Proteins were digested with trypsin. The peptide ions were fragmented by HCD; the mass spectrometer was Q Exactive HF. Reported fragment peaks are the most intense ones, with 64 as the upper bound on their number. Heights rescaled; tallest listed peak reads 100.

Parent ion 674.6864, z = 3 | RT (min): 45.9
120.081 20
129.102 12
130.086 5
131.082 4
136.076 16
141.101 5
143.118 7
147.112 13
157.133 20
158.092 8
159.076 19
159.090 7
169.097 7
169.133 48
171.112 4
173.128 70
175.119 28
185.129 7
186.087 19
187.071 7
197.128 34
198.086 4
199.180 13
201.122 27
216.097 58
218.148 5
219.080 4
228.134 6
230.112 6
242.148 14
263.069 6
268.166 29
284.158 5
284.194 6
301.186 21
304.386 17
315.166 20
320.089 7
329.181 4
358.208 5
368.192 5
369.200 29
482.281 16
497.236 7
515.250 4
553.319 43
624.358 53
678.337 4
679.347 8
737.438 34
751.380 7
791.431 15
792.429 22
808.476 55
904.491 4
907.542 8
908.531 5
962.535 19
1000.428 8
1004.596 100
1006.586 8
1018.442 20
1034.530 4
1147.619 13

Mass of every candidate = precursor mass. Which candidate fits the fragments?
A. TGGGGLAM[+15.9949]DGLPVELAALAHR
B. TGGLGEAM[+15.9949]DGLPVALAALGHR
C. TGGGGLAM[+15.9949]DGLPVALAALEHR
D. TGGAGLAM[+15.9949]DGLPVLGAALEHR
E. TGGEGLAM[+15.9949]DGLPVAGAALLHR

Answer: B

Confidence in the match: 99%
Interpreted peaks:
131.082 a2
143.118 int GL-CO
157.133 int AL-CO
158.092 y1-NH3
159.076 b2
169.133 int PV-CO
171.112 int GL
175.119 y1
185.129 int AL
187.071 int GE
197.128 int PV
198.086 b3-H2O
216.097 b3
219.080 int AM[+15.9949]
228.134 int GGL
242.148 int ALG
263.069 int M[+15.9949]D
268.166 int GLP
284.194 int VAL
301.186 a4
320.089 int M[+15.9949]DG
329.181 b4
368.192 b5-H2O
369.200 y3
482.281 y4
497.236 b6-H2O
553.319 y5
624.358 y6
737.438 y7
808.476 y8
907.542 y9
1000.428 b11-H2O
1004.596 y10
1018.442 b11